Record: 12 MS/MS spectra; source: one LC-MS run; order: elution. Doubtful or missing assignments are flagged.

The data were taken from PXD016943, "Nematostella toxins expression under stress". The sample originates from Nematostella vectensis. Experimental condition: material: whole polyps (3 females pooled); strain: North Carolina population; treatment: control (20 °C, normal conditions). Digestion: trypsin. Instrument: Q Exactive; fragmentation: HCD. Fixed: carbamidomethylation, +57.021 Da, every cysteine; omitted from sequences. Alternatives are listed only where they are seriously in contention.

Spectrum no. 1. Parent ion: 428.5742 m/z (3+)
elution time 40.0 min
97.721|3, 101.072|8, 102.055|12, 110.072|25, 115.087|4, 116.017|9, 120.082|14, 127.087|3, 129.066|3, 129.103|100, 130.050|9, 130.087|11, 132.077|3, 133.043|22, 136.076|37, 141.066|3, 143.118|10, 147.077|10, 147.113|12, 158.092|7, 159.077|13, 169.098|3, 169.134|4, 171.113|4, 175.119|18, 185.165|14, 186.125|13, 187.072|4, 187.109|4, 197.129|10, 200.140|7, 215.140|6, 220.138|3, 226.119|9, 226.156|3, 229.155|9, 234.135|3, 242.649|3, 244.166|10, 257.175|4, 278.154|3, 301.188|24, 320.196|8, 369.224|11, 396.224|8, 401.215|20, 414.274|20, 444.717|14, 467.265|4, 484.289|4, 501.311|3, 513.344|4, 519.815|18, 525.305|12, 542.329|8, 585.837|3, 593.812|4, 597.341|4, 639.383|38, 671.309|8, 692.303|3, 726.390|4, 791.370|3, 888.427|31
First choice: AKGLNCPQLGPK via the M+1 peak
Estimated probability: 0.99
Next best: none close
Modified residues: only the fixed ones | Theoretical neutral mass: 1281.6863 Da | Species: Nematostella vectensis | Order taken from the database: A1-K2, G3-N5
Annotation: 101.072 = imm. Q, 129.103 = y1-H2O, 130.087 = y1-NH3, 133.043 = imm. C(cam), 147.113 = y1, 200.140 = b2, 226.156 = y2-H2O, 234.135 = b5-NH3^2+, 242.649 = b5^2+, 244.166 = y2, 301.188 = y3, 320.196 = y6^2+, 396.224 = PQLG internal, 414.274 = y4, 467.265 = b5-NH3, 484.289 = b5, 525.305 = y5-NH3, 542.329 = y5, 639.383 = y6

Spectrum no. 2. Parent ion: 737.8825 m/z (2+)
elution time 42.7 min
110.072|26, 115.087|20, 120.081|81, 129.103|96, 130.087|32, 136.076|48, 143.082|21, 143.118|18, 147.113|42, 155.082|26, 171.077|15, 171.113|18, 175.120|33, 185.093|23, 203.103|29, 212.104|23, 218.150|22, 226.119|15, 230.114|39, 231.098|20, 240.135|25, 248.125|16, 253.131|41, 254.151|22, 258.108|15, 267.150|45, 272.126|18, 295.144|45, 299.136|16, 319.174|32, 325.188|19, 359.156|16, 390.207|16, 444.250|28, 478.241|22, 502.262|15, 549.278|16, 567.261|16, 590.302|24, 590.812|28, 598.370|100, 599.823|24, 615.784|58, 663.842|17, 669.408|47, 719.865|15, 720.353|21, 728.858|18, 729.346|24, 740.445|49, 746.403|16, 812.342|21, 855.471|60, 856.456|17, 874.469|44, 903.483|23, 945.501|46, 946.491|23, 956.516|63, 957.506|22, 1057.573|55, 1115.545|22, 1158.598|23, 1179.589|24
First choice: FFFEKDQEQKK via the M+1 peak
Estimated probability: 0.60
Next best: none close
Annotation: 120.081 = imm. F, 129.103 = y1-H2O, 130.087 = y1-NH3, 147.113 = y1, 267.150 = a2, 295.144 = b2, 590.302 = y9^2+, 663.842 = y10^2+, 728.858 = parent-NH3^2+, 903.483 = y7, 1179.589 = y9

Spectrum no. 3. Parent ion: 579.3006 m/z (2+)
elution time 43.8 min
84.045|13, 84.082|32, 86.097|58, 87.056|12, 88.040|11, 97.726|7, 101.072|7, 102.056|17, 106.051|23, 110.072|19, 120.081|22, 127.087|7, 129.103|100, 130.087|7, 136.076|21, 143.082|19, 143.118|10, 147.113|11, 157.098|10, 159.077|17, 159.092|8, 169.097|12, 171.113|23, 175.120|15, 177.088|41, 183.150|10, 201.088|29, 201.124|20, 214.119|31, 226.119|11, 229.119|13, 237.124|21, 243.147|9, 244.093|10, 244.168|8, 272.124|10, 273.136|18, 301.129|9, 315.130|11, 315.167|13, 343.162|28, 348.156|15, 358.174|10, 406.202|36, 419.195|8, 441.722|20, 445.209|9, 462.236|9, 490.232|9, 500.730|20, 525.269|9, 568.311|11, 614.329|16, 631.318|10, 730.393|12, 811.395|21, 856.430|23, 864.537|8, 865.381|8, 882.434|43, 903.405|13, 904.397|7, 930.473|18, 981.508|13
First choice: NKDPINEAVAS
Estimated probability: 0.99
Next best: none close
Modified residues: none | Theoretical neutral mass: 1156.5724 Da | Species: Nematostella vectensis | Cleavage: one end was not made by the enzyme | Order taken from the database: N1-K2, P4-I5, N6-E7
Annotation: 84.045 = imm. E-H2O, 84.082 = imm. K-NH3, 86.097 = imm. L/I, 87.056 = a1, 88.040 = y1-H2O, 102.056 = imm. E, 106.051 = y1, 159.077 = y2-H2O, 177.088 = y2, 226.119 = b2-NH3, 243.147 = b2, 315.130 = NEA internal, 358.174 = b3, 406.202 = b7^2+, 441.722 = b8^2+, 525.269 = PINEA internal, 568.311 = b5, 811.395 = b7, 882.434 = b8, 981.508 = b9

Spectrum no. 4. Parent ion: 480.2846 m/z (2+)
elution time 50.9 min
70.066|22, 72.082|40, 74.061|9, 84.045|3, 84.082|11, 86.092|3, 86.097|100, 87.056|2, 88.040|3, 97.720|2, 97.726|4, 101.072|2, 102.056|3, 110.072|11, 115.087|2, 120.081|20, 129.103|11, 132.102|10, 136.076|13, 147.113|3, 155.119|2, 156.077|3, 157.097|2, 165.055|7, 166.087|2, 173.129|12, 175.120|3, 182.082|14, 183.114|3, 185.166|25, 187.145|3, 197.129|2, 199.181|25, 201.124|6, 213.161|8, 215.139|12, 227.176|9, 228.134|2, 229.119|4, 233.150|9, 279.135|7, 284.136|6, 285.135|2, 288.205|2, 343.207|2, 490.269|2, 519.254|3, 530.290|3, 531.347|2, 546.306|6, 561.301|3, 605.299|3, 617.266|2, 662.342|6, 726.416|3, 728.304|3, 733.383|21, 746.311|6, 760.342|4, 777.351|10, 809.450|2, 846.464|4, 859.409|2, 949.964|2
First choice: LLATASDRL
Estimated probability: 0.90
Next best: none close
Modified residues: none | Theoretical neutral mass: 958.5447 Da | Cleavage: one end was not made by the enzyme | Order taken from the database: S6-D7
Annotation: 74.061 = imm. T, 86.097 = imm. L/I, 88.040 = imm. D, 132.102 = y1, 199.181 = a2, 227.176 = b2, 288.205 = y2, 490.269 = y4, 561.301 = y5, 662.342 = y6, 733.383 = y7, 846.464 = y8

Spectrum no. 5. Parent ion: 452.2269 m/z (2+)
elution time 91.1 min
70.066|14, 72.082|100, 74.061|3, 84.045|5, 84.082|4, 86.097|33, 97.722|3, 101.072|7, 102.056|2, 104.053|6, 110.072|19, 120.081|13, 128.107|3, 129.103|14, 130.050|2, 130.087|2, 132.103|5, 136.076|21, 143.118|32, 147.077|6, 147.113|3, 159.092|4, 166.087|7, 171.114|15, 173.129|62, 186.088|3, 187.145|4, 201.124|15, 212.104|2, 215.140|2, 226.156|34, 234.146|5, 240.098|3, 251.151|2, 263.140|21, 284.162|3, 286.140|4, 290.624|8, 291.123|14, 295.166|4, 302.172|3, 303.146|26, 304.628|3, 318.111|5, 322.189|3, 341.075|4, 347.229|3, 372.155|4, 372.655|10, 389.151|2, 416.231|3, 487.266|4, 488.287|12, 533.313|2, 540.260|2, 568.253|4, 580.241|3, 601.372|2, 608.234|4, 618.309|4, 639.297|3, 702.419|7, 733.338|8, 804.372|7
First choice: VADMALHF
Estimated probability: 0.99
Next best: none close
Modified residues: none | Theoretical neutral mass: 902.4320 Da | Species: Nematostella vectensis | Cleavage: one end was not made by the enzyme | Order taken from the database: none
Annotation: 72.082 = imm. V, 86.097 = imm. L/I, 104.053 = imm. M, 110.072 = imm. H, 120.081 = imm. F, 143.118 = a2, 166.087 = y1, 171.114 = b2, 251.151 = LH internal, 286.140 = b3, 303.146 = y2, 318.111 = ADM internal, 322.189 = ALH internal, 389.151 = ADMA internal, 416.231 = y3, 487.266 = y4, 618.309 = y5, 733.338 = y6, 804.372 = y7

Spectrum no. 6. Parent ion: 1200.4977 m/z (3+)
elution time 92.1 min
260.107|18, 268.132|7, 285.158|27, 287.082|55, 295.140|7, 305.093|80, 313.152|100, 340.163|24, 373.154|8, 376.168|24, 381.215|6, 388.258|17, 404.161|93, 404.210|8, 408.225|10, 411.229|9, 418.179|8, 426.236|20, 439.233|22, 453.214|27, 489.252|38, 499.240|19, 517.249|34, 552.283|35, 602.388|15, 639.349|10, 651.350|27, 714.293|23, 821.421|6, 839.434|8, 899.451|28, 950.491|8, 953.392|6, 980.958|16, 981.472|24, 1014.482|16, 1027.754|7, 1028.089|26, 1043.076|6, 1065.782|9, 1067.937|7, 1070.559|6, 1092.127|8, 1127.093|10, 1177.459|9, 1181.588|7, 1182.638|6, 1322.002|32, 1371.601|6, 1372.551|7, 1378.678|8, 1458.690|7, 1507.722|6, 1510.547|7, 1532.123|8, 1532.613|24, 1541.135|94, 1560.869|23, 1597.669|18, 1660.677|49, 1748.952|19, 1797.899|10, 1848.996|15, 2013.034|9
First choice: GSCVLPNQVCDFSNDCGDNSDELDRTCATYK via the M+2 peak
Estimated probability: 0.85
Next best: none close
Modified residues: only the fixed ones | Theoretical neutral mass: 3596.4548 Da | Species: Nematostella vectensis | Order taken from the database: G1-C3, P6-V9, C10-N19, D21-L23, R25-A28, T29-K31
Annotation: 287.082 = b3-H2O, 305.093 = b3, 340.163 = PNQ internal, 376.168 = a4, 404.161 = b4, 411.229 = y3, 439.233 = PNQV internal, 489.252 = a5, 499.240 = b5-H2O, 517.249 = b5, 714.293 = PNQVCD internal, 899.451 = y7, 1014.482 = y8, 1322.002 = y22^2+, 1371.601 = y11, 1458.690 = y12, 1532.123 = y26-H2O^2+, 1532.613 = y26-NH3^2+, 1541.135 = y26^2+, 1597.669 = y27^2+

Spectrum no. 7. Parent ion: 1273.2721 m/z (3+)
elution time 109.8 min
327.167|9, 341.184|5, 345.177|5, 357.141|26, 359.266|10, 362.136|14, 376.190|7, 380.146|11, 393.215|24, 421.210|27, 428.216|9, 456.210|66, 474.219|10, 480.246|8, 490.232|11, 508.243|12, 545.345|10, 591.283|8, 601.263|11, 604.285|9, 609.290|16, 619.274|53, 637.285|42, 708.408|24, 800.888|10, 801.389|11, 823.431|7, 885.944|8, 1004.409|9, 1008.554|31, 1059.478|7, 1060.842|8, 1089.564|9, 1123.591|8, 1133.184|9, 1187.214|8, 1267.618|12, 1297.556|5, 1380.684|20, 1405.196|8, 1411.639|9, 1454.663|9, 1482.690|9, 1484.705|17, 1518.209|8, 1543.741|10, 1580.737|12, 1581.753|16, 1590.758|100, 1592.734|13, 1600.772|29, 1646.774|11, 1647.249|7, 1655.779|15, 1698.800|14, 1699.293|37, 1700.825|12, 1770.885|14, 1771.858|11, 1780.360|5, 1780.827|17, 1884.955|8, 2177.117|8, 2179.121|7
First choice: TGVYSEPDCSSTQLDHGVLAVGYGAEDGKDYWLVK via the M+1 peak
Estimated probability: 0.90
Next best: none close
Modified residues: only the fixed ones | Theoretical neutral mass: 3815.7625 Da | Species: Nematostella vectensis | Order taken from the database: T1-V3, P7-D8, C9-D15, H16-L19, G24-E26, G28-K29, L33-K35
Annotation: 359.266 = y3, 362.136 = YSE-H2O internal, 380.146 = YSE internal, 393.215 = a4, 421.210 = b4, 480.246 = a5, 490.232 = b5-H2O, 508.243 = b5, 545.345 = y4, 609.290 = a6, 619.274 = b6-H2O, 637.285 = b6, 708.408 = y5, 800.888 = y14^2+, 801.389 = y14^2+ isotope, 823.431 = y6, 885.944 = y16^2+, 1008.554 = y8, 1059.478 = b20^2+, 1123.591 = y9, 1187.214 = y32^3+, 1380.684 = y12, 1484.705 = y27^2+, 1543.741 = y13, 1581.753 = y29-H2O^2+, 1590.758 = y29^2+, 1600.772 = y14, 1646.774 = y30-NH3^2+, 1698.800 = y31^2+, 1699.293 = y31^2+ isotope, 1770.885 = y16, 2177.117 = y20

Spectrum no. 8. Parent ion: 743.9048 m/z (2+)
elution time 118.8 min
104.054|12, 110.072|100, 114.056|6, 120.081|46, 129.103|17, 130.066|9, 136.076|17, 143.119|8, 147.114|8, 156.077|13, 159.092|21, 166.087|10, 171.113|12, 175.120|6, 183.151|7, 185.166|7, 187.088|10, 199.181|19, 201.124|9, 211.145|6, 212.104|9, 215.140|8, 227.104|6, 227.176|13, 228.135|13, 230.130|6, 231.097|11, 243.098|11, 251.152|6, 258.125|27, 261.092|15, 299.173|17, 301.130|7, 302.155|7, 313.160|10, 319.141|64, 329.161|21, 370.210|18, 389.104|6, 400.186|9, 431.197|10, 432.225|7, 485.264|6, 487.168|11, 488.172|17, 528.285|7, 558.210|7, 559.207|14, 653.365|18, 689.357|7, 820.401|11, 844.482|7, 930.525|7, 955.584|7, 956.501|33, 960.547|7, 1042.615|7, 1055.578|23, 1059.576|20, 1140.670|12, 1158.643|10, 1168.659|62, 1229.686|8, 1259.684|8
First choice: AWAVGSAAGLDDLLK
Estimated probability: 0.80
Next best: none close
Annotation: 129.103 = y1-H2O, 147.114 = y1, 159.092 = imm. W, 230.130 = a2, 258.125 = b2, 329.161 = b3, 844.482 = y8, 1059.576 = y11, 1158.643 = y12, 1229.686 = y13

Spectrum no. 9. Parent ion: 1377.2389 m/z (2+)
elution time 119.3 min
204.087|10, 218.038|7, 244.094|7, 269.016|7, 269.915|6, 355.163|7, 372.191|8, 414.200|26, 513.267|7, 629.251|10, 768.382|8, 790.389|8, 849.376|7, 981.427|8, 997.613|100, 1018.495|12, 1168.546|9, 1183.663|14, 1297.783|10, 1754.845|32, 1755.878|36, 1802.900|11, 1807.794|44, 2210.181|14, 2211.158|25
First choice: VAQDKPDELGDVSTLADPSVVEVIVR via the M+2 peak
Estimated probability: 0.60
Next best: none close
Annotation: 244.094 = QD internal, 372.191 = QDK internal, 414.200 = b4, 997.613 = y9, 1168.546 = b11, 1183.663 = y11, 1754.845 = b17, 2210.181 = y21

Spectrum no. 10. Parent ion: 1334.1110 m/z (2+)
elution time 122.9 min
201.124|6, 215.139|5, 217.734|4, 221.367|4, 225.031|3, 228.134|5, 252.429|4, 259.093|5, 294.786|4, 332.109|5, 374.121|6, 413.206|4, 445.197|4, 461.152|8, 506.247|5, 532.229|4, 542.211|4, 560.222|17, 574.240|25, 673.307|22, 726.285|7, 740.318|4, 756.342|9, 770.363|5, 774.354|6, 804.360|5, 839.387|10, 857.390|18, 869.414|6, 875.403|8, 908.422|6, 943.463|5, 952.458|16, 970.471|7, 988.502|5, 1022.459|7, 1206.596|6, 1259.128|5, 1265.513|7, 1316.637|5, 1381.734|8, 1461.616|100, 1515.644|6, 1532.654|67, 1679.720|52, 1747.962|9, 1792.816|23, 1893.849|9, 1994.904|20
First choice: LSDEEVTTLFAPVDDSSGHINYEE
Estimated probability: 0.90
Next best: none close
Modified residues: none | Theoretical neutral mass: 2666.1872 Da | Species: Nematostella vectensis | Cleavage: one end was not made by the enzyme | Order taken from the database: L1-S2, D3-E4, P12-V13, D14-G18, H19-E24
Annotation: 201.124 = b2, 215.139 = TL internal, 228.134 = IN internal, 259.093 = y2-H2O, 332.109 = SDE internal, 374.121 = DEE internal, 445.197 = b4, 461.152 = SDEE internal, 574.240 = b5, 673.307 = b6, 756.342 = b7-H2O, 774.354 = b7, 804.360 = y6, 857.390 = b8-H2O, 875.403 = b8, 970.471 = b9-H2O, 988.502 = b9, 1206.596 = b11, 1265.513 = y11, 1461.616 = y13, 1515.644 = y14-NH3, 1532.654 = y14, 1679.720 = y15, 1792.816 = y16, 1893.849 = y17, 1994.904 = y18

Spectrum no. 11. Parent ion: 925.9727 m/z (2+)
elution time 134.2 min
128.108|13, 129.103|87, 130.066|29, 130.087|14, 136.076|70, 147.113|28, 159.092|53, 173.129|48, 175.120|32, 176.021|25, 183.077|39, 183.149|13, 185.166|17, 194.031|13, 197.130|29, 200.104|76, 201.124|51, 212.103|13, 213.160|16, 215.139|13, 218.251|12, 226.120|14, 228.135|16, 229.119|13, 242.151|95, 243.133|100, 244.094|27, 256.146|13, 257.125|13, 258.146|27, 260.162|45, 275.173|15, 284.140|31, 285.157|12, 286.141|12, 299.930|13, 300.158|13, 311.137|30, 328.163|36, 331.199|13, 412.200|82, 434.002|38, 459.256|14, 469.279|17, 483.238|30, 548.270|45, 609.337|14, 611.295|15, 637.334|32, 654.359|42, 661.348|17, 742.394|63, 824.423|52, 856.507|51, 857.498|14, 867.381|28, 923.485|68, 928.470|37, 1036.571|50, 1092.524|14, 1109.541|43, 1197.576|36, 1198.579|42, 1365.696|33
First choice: IVGGAAANPGDWPWQAQL
Estimated probability: 0.90
Next best: none close
Modified residues: none | Theoretical neutral mass: 1849.9111 Da | Cleavage: one end was not made by the enzyme | Order taken from the database: I1-V2, G3-A6, A7-N8, P9-D11, P13-W14, Q17-L18
Annotation: 159.092 = imm. W, 185.166 = a2, 200.104 = GAA internal, 213.160 = b2, 242.151 = y2-H2O, 243.133 = y2-NH3, 257.125 = AAN internal, 260.162 = y2, 285.157 = VGGA internal, 328.163 = QAQ internal, 331.199 = y3, 412.200 = PWQ internal, 459.256 = y4, 469.279 = b6, 483.238 = PWQA internal, 611.295 = PWQAQ internal, 637.334 = b8-NH3, 654.359 = b8, 742.394 = y6, 928.470 = y7, 1092.524 = b12-NH3, 1109.541 = b12, 1197.576 = y10, 1198.579 = y10 isotope

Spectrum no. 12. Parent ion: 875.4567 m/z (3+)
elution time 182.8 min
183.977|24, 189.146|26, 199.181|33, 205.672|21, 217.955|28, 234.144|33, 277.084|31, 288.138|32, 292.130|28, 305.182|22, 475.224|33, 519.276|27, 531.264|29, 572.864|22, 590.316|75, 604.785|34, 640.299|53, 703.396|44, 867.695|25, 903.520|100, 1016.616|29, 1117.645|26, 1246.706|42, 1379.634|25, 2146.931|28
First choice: QYLLDGLEEM(+15.99)AVETLSLLADVASK
Estimated probability: 0.90
Next best: none close
Modified residues: oxidation on M10 | Theoretical neutral mass: 2623.3303 Da | Species: Nematostella vectensis | Cleavage: one end was not made by the enzyme | Order taken from the database: Q1-Y2, L3-V12, S16-L17, D20-V21, S23-K24
Annotation: 234.144 = y2, 277.084 = EM(+15.99) internal, 292.130 = b2, 305.182 = y3, 519.276 = y5, 590.316 = y6, 703.396 = y7, 903.520 = y9, 1016.616 = y10, 1117.645 = y11, 1246.706 = y12